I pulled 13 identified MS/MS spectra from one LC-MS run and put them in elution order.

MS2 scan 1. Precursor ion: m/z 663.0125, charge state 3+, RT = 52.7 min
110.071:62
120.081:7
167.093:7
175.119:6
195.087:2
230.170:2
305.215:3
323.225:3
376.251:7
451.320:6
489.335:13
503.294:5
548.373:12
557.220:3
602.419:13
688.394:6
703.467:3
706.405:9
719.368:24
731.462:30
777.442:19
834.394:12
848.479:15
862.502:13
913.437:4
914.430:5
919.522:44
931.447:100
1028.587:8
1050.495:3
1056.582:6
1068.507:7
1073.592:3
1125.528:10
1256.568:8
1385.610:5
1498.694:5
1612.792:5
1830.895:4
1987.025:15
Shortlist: {"[+304.2071]-ALLEMGHPDSEQISR": "99%"}
Precursor mass error: -0.4 ppm
Ion assignments: 110.071 is H immonium | 167.093 is GH-CO internal | 175.119 is y1 | 195.087 is GH internal | 305.215 is cleaved tag | 376.251 is b1 | 489.335 is b2 | 503.294 is y4 | 557.220 is PDSEQ internal | 602.419 is b3 | 703.467 is a4 | 719.368 is y6 | 731.462 is b4 | 834.394 is y7 | 862.502 is b5 | 913.437 is y8-H2O | 919.522 is b6 | 931.447 is y8 | 1028.587 is a7 | 1050.495 is y9-H2O | 1056.582 is b7 | 1068.507 is y9 | 1125.528 is y10 | 1256.568 is y11 | 1385.610 is y12 | 1498.694 is y13 | 1612.792 is b12 | 1987.025 is prec

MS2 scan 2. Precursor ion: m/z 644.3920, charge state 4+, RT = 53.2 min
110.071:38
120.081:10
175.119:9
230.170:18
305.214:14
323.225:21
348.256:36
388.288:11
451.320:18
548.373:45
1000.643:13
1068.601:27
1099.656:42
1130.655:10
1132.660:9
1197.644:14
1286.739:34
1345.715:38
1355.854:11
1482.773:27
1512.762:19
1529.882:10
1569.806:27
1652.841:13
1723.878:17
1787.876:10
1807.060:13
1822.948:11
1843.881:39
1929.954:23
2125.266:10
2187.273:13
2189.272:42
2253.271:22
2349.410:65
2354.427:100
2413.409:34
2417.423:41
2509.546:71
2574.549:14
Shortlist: {"[+304.2071]-K[+304.2071]SM[+15.9949]FTFVEK[+304.2071]PK[+304.2071]": "90%"}
Precursor mass error: -0.3 ppm
From protein: Synaptopodin (Synpo, Q9Z327)
Location: 611-621
Ion assignments: 120.081 is F immonium | 305.214 is cleaved tag | 451.320 is y1 | 548.373 is y2 | 1355.854 is y6 | 2574.549 is prec

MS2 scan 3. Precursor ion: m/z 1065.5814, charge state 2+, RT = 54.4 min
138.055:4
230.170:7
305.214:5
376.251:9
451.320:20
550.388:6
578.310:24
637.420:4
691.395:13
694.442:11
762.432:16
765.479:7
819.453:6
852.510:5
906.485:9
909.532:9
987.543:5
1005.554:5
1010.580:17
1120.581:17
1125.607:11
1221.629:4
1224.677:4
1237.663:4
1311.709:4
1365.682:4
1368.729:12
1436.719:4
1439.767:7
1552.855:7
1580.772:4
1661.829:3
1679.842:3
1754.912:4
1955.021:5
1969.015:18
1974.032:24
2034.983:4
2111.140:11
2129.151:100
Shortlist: {"[+304.2071]-ASDLAGSVDTGSAGSVK[+304.2071]": "99%"}
Precursor mass error: +1.0 ppm
From protein: Caskin-1 (Caskin1, Q8VHK2)
Location: 987-1003
Ion assignments: 305.214 is cleaved tag | 376.251 is b1 | 451.320 is y1 | 550.388 is y2 | 578.310 is b3 | 637.420 is y3 | 691.395 is b4 | 694.442 is y4 | 762.432 is b5 | 765.479 is y5 | 819.453 is b6 | 852.510 is y6 | 906.485 is b7 | 909.532 is y7 | 987.543 is b8-H2O | 1005.554 is b8 | 1010.580 is y8 | 1120.581 is b9 | 1125.607 is y9 | 1221.629 is b10 | 1224.677 is y10 | 1311.709 is y11 | 1365.682 is b12 | 1368.729 is y12 | 1436.719 is b13 | 1439.767 is y13 | 1552.855 is y14 | 1580.772 is b15 | 1661.829 is b16-H2O | 1679.842 is b16 | 1754.912 is y16

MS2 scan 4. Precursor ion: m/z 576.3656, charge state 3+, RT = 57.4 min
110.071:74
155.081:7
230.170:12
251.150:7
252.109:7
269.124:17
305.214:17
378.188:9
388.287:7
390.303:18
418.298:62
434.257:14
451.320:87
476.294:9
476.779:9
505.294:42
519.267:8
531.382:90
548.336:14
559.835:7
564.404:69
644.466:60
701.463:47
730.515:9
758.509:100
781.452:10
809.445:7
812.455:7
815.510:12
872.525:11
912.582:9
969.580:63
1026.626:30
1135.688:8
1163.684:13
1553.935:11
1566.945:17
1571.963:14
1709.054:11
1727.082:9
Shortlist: {"[+304.2071]-ILINPGNHLK[+304.2071]": "99%"}
Precursor mass error: -0.1 ppm
From protein: Calcium-activated potassium channel subunit alpha-1 (Kcnma1, Q62976)
Location: 649-658
Ion assignments: 110.071 is H immonium | 155.081 is PG internal | 251.150 is HL internal | 252.109 is NH internal | 269.124 is NPG internal | 305.214 is cleaved tag | 390.303 is a1 | 418.298 is b1 | 451.320 is y1 | 476.779 is y6-NH3^2 | 519.267 is PGNHL internal | 531.382 is b2 | 564.404 is y2 | 644.466 is b3 | 701.463 is y3 | 730.515 is a4 | 758.509 is b4 | 815.510 is y4 | 872.525 is y5 | 912.582 is b6 | 969.580 is y6 | 1026.626 is b7 | 1135.688 is a8 | 1163.684 is b8 | 1727.082 is prec

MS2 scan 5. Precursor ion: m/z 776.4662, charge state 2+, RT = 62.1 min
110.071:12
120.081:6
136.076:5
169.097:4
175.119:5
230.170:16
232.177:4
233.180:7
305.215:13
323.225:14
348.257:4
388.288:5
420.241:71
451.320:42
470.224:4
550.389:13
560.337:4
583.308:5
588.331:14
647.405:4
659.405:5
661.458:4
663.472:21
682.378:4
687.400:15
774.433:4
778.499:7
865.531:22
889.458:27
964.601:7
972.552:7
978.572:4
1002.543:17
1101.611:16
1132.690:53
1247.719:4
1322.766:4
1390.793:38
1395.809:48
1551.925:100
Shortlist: {"[+304.2071]-DPAVSDLVK[+304.2071]": "99%"}
Precursor mass error: +0.9 ppm
From protein: Cellular repressor of E1A-stimulated genes 2 (Creg2, D4A3H3)
Location: 177-185
Ion assignments: 169.097 is PA internal | 305.215 is cleaved tag | 420.241 is b1 | 451.320 is y1 | 470.224 is PAVSD internal | 550.389 is y2 | 560.337 is a3 | 583.308 is PAVSDL internal | 588.331 is b3 | 659.405 is a4 | 663.472 is y3 | 687.400 is b4 | 774.433 is b5 | 778.499 is y4 | 865.531 is y5 | 889.458 is b6 | 964.601 is y6 | 1002.543 is b7 | 1101.611 is b8 | 1132.690 is y8 | 1551.925 is prec

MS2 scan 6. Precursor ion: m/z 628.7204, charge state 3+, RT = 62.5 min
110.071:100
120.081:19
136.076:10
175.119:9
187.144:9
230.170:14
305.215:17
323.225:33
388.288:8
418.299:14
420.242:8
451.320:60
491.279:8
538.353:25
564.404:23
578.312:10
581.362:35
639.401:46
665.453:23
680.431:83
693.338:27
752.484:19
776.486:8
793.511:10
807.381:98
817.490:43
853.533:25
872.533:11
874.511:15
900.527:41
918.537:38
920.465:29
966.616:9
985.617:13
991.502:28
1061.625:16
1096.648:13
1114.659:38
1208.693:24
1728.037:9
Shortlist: {"[+304.2071]-LYVHTLTITSK[+304.2071]": "99%"}
Precursor mass error: +0.9 ppm
From protein: Phosphatidylinositol glycan anchor biosynthesis, class T (Pigt, A0A8I6GIH3)
Location: 397-407
Ion assignments: 110.071 is H immonium | 136.076 is Y immonium | 305.215 is cleaved tag | 418.299 is b1 | 451.320 is y1 | 538.353 is y2 | 581.362 is b2 | 639.401 is y3 | 680.431 is b3 | 752.484 is y4 | 817.490 is b4 | 853.533 is y5 | 900.527 is b5-H2O | 918.537 is b5 | 966.616 is y6 | 1114.659 is b7-H2O

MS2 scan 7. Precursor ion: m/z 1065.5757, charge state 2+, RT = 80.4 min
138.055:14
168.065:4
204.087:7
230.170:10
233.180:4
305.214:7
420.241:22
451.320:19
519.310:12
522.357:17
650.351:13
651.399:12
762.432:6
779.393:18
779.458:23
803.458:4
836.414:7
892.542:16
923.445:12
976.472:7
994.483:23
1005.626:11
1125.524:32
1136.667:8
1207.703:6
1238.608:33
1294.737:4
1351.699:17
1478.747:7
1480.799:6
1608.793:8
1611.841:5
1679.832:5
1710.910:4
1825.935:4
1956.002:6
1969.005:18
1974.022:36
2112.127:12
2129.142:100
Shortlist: {"[+304.2071]-DVMEGSAMLIQEAK[+304.2071]": "99%"}
Precursor mass error: +0.5 ppm
Ion assignments: 305.214 is cleaved tag | 420.241 is b1 | 451.320 is y1 | 519.310 is b2 | 522.357 is y2 | 650.351 is b3 | 651.399 is y3 | 762.432 is y4-NH3 | 779.393 is b4 | 779.458 is y4 | 836.414 is b5 | 892.542 is y5 | 923.445 is b6 | 976.472 is b7-H2O | 994.483 is b7 | 1005.626 is y6 | 1125.524 is b8 | 1136.667 is y7 | 1207.703 is y8 | 1238.608 is b9 | 1294.737 is y9 | 1351.699 is b10 | 1480.799 is y11 | 1608.793 is b12 | 1611.841 is y12 | 1679.832 is b13 | 1710.910 is y13

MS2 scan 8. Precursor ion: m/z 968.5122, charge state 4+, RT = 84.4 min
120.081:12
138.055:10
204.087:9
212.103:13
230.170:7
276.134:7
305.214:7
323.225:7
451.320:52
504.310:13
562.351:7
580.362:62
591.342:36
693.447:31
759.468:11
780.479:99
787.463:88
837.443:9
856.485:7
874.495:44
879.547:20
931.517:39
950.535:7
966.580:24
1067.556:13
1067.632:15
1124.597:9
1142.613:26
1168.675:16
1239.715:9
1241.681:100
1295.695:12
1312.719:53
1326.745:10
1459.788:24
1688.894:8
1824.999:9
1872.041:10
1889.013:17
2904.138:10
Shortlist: {"[+304.2071]-AQSPVSGPNVAFQTDVATLNDQSATTSVSLEK[+304.2071]": "99%"}
Precursor mass error: +1.4 ppm
Ion assignments: 120.081 is F immonium | 212.103 is PN internal | 276.134 is FQ internal | 305.214 is cleaved tag | 451.320 is y1 | 504.310 is b2 | 562.351 is y2-H2O | 580.362 is y2 | 591.342 is b3 | 693.447 is y3 | 759.468 is a5 | 780.479 is y4 | 787.463 is b5 | 856.485 is b6-H2O | 874.495 is b6 | 879.547 is y5 | 931.517 is b7 | 966.580 is y6 | 1067.632 is y7 | 1124.597 is b9-H2O | 1142.613 is b9 | 1168.675 is y8 | 1239.715 is y9 | 1241.681 is b10 | 1295.695 is b11-NH3 | 1312.719 is b11 | 1326.745 is y10 | 1459.788 is b12 | 1688.894 is b14

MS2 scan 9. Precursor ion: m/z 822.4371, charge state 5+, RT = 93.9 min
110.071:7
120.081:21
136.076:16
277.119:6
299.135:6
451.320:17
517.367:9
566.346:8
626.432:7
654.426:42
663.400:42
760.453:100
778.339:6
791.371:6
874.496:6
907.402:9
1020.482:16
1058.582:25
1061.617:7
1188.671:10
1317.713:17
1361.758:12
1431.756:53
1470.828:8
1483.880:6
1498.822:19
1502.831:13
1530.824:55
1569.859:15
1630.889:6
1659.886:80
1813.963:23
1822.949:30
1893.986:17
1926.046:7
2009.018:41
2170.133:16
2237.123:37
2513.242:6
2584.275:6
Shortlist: {"[+304.2071]-VLHPPPDQENVQYADLDFEAILLQPSNPPDK[+304.2071]": "90%"}
Precursor mass error: +1.0 ppm
From protein: Acylamino-acid-releasing enzyme (Apeh, P13676)
Location: 467-497
Ion assignments: 110.071 is H immonium | 120.081 is F immonium | 136.076 is Y immonium | 277.119 is FE internal | 299.135 is PSN internal | 451.320 is y1 | 517.367 is b2 | 566.346 is y2 | 626.432 is a3 | 654.426 is b3 | 663.400 is y3 | 760.453 is y4 | 874.496 is y5 | 1058.582 is y7 | 1188.671 is b8 | 1317.713 is b9 | 1431.756 is b10 | 1502.831 is a11 | 1530.824 is b11

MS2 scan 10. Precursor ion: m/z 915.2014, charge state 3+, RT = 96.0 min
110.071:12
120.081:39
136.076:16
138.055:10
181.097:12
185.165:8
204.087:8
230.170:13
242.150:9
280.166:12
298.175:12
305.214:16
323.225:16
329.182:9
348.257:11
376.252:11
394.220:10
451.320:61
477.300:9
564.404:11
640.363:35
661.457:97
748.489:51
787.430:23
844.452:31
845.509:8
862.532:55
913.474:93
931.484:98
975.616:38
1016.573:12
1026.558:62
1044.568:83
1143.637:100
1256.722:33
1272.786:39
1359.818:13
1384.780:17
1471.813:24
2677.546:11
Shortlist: {"[+304.2071]-ATYFGSIVLQSPTVINSPLK[+304.2071]": "99%"}
Precursor mass error: +0.2 ppm
Ion assignments: 120.081 is F immonium | 136.076 is Y immonium | 242.150 is LQ internal | 280.166 is PTV-H2O internal | 298.175 is PTV internal | 305.214 is cleaved tag | 329.182 is LQS internal | 348.257 is a1 | 376.252 is b1 | 451.320 is y1 | 477.300 is b2 | 564.404 is y2 | 640.363 is b3 | 661.457 is y3 | 748.489 is y4 | 787.430 is b4 | 844.452 is b5 | 845.509 is y5-NH3 | 862.532 is y5 | 913.474 is b6-H2O | 931.484 is b6 | 975.616 is y6 | 1016.573 is a7 | 1026.558 is b7-H2O | 1044.568 is b7 | 1143.637 is b8 | 1256.722 is b9 | 1272.786 is y9 | 1359.818 is y10 | 1384.780 is b10 | 1471.813 is b11

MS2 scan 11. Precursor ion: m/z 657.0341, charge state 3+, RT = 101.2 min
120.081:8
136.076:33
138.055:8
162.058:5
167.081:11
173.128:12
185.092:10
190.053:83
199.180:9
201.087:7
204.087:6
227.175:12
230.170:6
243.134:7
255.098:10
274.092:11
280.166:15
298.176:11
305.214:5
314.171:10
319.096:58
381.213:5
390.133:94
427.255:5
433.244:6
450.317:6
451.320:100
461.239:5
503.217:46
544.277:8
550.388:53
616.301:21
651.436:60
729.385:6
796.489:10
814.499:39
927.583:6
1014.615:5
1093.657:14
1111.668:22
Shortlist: {"[+42.0106]-M[+15.9949]EALILEPSLYTVK[+304.2071]": "99%"}
Precursor mass error: -0.5 ppm
From protein: Coatomer subunit zeta (Copz1, A0A8I6A7F9)
Location: 1-14
Ion assignments: 136.076 is Y immonium | 162.058 is a1 | 167.081 is PS-H2O internal | 185.092 is PS internal | 190.053 is b1 | 199.180 is LI-CO internal | 201.087 is EA internal | 227.175 is LI internal | 243.134 is LE internal | 255.098 is b2-CH4SO | 280.166 is PSL-H2O internal | 298.176 is PSL internal | 305.214 is cleaved tag | 314.171 is EAL internal | 319.096 is b2 | 390.133 is b3 | 427.255 is EALI internal | 451.320 is y1 | 461.239 is PSLY internal | 503.217 is b4 | 550.388 is y2 | 616.301 is b5 | 651.436 is y3 | 729.385 is b6 | 796.489 is y4-H2O | 814.499 is y4 | 927.583 is y5 | 1014.615 is y6 | 1093.657 is y7-H2O | 1111.668 is y7

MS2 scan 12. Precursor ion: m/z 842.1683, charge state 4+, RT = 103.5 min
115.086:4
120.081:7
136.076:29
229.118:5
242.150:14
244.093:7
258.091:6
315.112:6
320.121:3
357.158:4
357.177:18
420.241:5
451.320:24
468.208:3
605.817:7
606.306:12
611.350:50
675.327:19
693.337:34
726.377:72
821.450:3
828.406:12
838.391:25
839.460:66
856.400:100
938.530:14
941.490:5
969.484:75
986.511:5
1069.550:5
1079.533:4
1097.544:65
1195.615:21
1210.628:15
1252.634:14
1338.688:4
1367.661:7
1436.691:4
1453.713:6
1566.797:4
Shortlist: {"[+304.2071]-DGESYLQLQDLLDGFDGPC[+57.0215]VLDC[+57.0215]K[+304.2071]": "99%"}
Precursor mass error: -0.3 ppm
From protein: Inositol-trisphosphate 3-kinase A (Itpka, P17105)
Location: 239-262
Ion assignments: 120.081 is F immonium | 136.076 is Y immonium | 229.118 is DL internal | 242.150 is LQ internal | 244.093 is QD internal | 258.091 is PC[+57.0215] internal | 315.112 is GPC[+57.0215] internal | 320.121 is DGF internal | 357.158 is PC[+57.0215]V internal | 357.177 is LQD internal | 420.241 is b1 | 451.320 is y1 | 606.306 is b3 | 611.350 is y2 | 675.327 is b4-H2O | 693.337 is b4 | 726.377 is y3 | 821.450 is y4-H2O | 828.406 is a5 | 838.391 is b5-H2O | 839.460 is y4 | 856.400 is b5 | 938.530 is y5 | 941.490 is a6 | 969.484 is b6 | 1069.550 is a7 | 1079.533 is b7-H2O | 1097.544 is b7 | 1195.615 is y7 | 1210.628 is b8 | 1252.634 is y8 | 1338.688 is b9 | 1367.661 is y9 | 1436.691 is b10-NH3 | 1453.713 is b10 | 1566.797 is b11

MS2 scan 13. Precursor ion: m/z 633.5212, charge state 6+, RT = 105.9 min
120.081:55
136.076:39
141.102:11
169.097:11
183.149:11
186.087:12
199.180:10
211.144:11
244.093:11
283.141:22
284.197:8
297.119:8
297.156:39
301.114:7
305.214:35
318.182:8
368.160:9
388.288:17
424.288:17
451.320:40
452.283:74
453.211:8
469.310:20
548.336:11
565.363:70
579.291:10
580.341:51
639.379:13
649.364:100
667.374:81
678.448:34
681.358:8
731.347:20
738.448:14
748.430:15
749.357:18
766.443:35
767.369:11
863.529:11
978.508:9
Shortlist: {"[+304.2071]-FQSVPAQPGQTSPLLQYFGILLDQGQLNK[+304.2071]": "90%"}
Precursor mass error: -0.6 ppm
From protein: Clathrin heavy chain 1 (Cltc, P11442)
Location: 401-429
Ion assignments: 120.081 is F immonium | 136.076 is Y immonium | 141.102 is PA-CO internal | 169.097 is PA internal | 183.149 is PL-CO internal | 186.087 is GQ internal | 211.144 is PL internal | 244.093 is DQ internal | 283.141 is QPG internal | 284.197 is GIL internal | 297.156 is PAQ internal | 301.114 is DQG internal | 305.214 is cleaved tag | 318.182 is FGI internal | 368.160 is YFG internal | 424.288 is a1 | 451.320 is y1 | 452.283 is b1 | 548.336 is y2-NH3 | 565.363 is y2 | 579.291 is PAQPGQ internal | 580.341 is b2 | 639.379 is a3 | 649.364 is b3-H2O | 667.374 is b3 | 678.448 is y3 | 738.448 is a4 | 748.430 is b4-H2O | 766.443 is b4 | 863.529 is y5

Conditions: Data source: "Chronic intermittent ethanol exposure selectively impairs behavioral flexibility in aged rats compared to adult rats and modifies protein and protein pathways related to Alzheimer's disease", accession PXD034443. The specimen is from Rattus norvegicus. Sample details: material: hippocampus; time: young adult (8 weeks old at start); tmt mix: ethanol gavage and water gavage rats; fraction: 22. Digest: trypsin. Recorded on Q Exactive HF.